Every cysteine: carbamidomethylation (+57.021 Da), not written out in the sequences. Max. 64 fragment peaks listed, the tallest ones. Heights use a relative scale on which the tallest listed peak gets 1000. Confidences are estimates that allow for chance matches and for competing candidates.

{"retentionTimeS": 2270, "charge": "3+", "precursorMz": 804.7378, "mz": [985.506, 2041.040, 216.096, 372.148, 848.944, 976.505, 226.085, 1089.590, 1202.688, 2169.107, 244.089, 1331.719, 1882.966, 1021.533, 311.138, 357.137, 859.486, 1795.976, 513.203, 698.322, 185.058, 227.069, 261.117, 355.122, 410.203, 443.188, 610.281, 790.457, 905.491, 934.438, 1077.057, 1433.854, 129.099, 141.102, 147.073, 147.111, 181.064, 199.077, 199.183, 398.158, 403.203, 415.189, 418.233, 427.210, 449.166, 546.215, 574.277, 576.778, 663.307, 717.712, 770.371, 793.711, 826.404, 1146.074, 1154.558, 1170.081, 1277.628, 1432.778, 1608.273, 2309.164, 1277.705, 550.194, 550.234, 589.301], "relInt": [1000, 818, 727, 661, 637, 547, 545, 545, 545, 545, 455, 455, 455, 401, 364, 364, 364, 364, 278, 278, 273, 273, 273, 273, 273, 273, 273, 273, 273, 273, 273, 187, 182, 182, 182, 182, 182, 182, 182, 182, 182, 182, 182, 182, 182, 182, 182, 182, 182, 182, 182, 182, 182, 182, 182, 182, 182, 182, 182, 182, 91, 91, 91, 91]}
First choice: NEQASSVYTTELIADMIKEAAK
How sure: 99%
Elemental formula: C103H170N26O38S
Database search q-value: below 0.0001
Measured neutral mass: 2411.192 Da
Stretches of unproven order: N1-E2, Y8-T9, M16-K18, E19-A21
Peak annotations: y18++ 985.51; y19 2041.04; a2 216.10; b3 372.15; y15++ 848.94; y9 976.51; b2-H2O 226.09; y10 1089.59; y11 1202.69; y20 2169.11; b2 244.09; y12 1331.72; y17 1882.97; y16 1795.98; b5-NH3 513.20; b7-H2O 698.32; b2-NH3 227.07; b3-NH3 355.12; b4 443.19; y7 790.46; y8 905.49; y1 147.11; a4 415.19; y4 418.23; y13 1432.78

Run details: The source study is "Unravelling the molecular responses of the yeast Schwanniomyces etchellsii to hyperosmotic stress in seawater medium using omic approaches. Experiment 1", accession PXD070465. Digestion was done with trypsin. Analysis was carried out on TripleTOF 6600+.